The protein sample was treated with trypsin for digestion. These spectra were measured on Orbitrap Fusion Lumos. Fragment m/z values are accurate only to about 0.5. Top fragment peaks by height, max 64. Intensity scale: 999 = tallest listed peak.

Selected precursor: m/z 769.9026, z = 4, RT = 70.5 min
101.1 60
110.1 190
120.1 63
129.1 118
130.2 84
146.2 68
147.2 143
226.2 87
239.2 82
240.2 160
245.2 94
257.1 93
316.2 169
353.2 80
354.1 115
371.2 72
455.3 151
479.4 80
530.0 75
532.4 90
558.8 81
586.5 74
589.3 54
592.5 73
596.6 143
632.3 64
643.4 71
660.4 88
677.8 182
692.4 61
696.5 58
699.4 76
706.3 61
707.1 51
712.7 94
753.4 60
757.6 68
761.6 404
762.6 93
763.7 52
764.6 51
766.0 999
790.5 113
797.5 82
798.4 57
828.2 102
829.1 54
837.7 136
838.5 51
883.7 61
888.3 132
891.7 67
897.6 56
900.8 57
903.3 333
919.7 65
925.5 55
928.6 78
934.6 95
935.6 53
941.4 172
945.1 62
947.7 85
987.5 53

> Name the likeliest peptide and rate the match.
QQNPQLHETLLTHLEQLQQHQGNTIK
Est. probability: 0.99

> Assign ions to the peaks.
ion	m/z
y23+++	903.3
imm(H)	110.1
b2-NH3	240.2
y1	147.2
y14++	837.7
y15++	888.3
y1-H2O or b2++	129.1
b3-NH3	354.1
y20+++	790.5
b2	257.1
y5	532.4
y6	660.4
y7	797.5
b2-H2O	239.2
y14+++	558.8
b3-H2O	353.2
b3	371.2
y6-NH3	643.4
b6-NH3	692.4
a1	101.1
y8	925.5

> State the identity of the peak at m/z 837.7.
The ion observed at m/z 837.7 is y14++. It represents the last 14 residues (HLEQLQQHQGNTIK), charge 2+.

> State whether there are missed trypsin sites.
None were missed.

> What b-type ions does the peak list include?
b2 and b3.